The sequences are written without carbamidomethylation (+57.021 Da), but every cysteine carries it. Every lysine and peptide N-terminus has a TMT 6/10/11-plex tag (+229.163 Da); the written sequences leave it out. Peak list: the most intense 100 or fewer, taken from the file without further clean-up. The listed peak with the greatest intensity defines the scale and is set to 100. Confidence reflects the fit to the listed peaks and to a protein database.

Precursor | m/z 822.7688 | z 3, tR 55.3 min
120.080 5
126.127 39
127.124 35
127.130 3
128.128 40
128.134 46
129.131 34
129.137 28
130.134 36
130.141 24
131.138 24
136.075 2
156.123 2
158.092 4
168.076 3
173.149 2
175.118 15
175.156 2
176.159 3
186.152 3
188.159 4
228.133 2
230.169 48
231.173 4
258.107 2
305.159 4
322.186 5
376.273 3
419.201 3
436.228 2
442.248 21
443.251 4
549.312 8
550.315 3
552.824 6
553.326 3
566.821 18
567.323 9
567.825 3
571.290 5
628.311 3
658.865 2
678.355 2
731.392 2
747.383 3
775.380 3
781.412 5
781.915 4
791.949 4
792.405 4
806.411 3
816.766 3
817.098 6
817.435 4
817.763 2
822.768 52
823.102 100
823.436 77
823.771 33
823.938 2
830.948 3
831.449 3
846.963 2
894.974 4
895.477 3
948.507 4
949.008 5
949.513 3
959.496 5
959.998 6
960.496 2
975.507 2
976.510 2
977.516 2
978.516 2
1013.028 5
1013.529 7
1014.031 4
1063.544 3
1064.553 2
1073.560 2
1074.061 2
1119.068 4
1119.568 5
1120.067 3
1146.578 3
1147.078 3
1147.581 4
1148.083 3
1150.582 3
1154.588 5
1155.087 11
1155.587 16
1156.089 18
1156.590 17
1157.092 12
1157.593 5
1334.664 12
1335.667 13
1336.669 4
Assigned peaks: 175.118 y1 +R; 322.186 y2 +F; 436.228 y3 +N; 549.312 y4 +L; 678.355 y5 +E; 806.411 y6 +Q; 1063.544 y9 +GTV; 1150.582 y10 +S; 1334.664 y12 +PS; 948.507 y15(2+) +GFK; 1013.028 y16(2+) +E; 442.248 b2 +PD; 571.290 b3 +E; 628.311 b4 +G; 775.380 b5 +F; 566.821 b6(2+) +K; 658.865 b8(2+) +PS; 781.412 b11(2+) +SGT; 830.948 b12(2+) +V; 894.974 b13(2+) +Q; 959.496 b14(2+) +E; 158.092 y1-17; 305.159 y2-17; 419.201 y3-17; 747.383 a5; 816.766 prec-18(3+); 817.098 prec-17(3+); 822.768 prec(3+); 228.133 int(VQ); 258.107 int(QE); 120.080 F immonium; 230.169 tag ion; 126.127 tag reporter; 127.124 tag reporter; 127.130 tag reporter; 128.128 tag reporter; 128.134 tag reporter; 129.131 tag reporter; 129.137 tag reporter; 130.134 tag reporter; 130.141 tag reporter; 131.138 tag reporter; 231.173 tag ion+i; 443.251 b2+i; 550.315 y4+i; 567.323 b6(2+)+i; 567.825 b6(2+)+2i; 781.915 b11(2+)+i; 817.435 prec-17(3+)+i; 817.763 prec-17(3+)+2i; 823.102 prec(3+)+i; 823.436 prec(3+)+2i; 823.771 prec(3+)+3i; 831.449 b12(2+)+i; 895.477 b13(2+)+i; 949.008 y15(2+)+i; 949.513 y15(2+)+2i; 959.998 b14(2+)+i; 960.496 b14(2+)+2i; 1013.529 y16(2+)+i; 1014.031 y16(2+)+2i; 1064.553 y9+i; 1335.667 y12+i; 1336.669 y12+2i
Peptide call: PDEGFKPSSGTVQELNFR
Confidence: 99%
Runners-up: n/a
Monoisotopic mass: 2465.2956 Da
Precursor mass error: -4.5 ppm
Backbone bonds with an ion: 14 of 17
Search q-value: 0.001

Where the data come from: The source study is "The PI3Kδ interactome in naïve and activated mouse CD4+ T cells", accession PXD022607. The specimen is from Mus musculus. Proteins were subjected to digestion with trypsin. Instrument: Q Exactive Plus; fragmentation: HCD.